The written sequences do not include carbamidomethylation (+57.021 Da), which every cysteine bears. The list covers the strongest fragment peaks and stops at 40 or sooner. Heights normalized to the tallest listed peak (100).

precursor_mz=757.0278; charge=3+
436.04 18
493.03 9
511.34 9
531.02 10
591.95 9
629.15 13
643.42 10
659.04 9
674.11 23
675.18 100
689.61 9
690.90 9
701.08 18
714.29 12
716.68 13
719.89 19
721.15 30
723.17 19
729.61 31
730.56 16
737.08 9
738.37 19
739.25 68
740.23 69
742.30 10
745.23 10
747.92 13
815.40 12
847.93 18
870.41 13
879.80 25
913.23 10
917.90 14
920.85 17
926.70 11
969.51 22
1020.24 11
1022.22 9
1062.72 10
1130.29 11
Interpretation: IDEAAEIMQEVAVETFGSMAK
Conf.: very likely, 90%
PTMs: none; Elemental formula: C97H157N23O35S2; Monoisotopic mass: 2268.0654 Da; Mass error: -1.7 ppm; Explained intensity: 20%; Bonds covered: 9 of 20; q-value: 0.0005
Fragment ions: 436.04 -> y4+ | 493.03 -> y5+ | 870.41 -> y8+ | 969.51 -> y9+ | 920.85 -> y17++ | 629.15 -> b6+ | 742.30 -> b7+ | 1130.29 -> b10+ | 815.40 -> b15++ | 723.17 -> y7-H2O+ | 714.29 -> a7+

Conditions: Enzyme: trypsin. Fragmentation by CID. Expect fragment mass errors of up to 0.5 m/z.